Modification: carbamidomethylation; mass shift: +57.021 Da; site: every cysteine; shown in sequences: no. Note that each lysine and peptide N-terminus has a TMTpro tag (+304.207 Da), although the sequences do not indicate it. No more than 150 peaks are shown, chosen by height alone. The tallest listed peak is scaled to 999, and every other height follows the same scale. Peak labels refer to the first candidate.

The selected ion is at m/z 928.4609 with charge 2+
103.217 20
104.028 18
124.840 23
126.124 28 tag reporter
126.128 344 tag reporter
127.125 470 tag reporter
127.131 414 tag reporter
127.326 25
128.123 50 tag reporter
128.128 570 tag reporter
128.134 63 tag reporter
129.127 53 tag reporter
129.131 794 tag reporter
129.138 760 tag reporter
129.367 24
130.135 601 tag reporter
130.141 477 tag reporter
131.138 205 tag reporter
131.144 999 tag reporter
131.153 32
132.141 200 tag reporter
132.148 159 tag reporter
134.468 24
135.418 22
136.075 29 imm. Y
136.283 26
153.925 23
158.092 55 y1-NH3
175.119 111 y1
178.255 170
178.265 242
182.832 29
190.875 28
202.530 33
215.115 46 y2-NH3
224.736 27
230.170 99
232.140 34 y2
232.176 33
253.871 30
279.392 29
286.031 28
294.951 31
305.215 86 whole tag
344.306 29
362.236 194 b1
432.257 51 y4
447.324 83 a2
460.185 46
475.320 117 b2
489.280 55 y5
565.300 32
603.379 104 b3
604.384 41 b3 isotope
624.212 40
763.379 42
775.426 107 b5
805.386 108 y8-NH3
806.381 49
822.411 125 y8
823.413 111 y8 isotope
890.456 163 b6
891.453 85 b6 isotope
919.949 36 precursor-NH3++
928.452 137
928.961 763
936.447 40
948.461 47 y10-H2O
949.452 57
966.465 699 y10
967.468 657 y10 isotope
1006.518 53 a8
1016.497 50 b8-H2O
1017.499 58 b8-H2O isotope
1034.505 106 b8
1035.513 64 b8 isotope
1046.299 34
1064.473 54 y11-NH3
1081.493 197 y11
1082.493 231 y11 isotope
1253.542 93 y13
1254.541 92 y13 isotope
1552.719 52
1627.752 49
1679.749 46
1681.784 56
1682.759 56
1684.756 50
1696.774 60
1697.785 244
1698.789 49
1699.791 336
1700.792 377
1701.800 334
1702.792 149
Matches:
#1 GLQGDDGSP[+15.9949]GYGSIGR [moderate, 70%]
#2 none of these [very low, 30%]

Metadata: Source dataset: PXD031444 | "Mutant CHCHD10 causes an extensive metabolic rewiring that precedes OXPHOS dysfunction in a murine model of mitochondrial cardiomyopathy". The biological material was derived from Mus musculus. Recorded for this sample: material: heart. Protein digestion was performed with trypsin. Note that the data were acquired on Orbitrap Fusion Lumos with HCD fragmentation.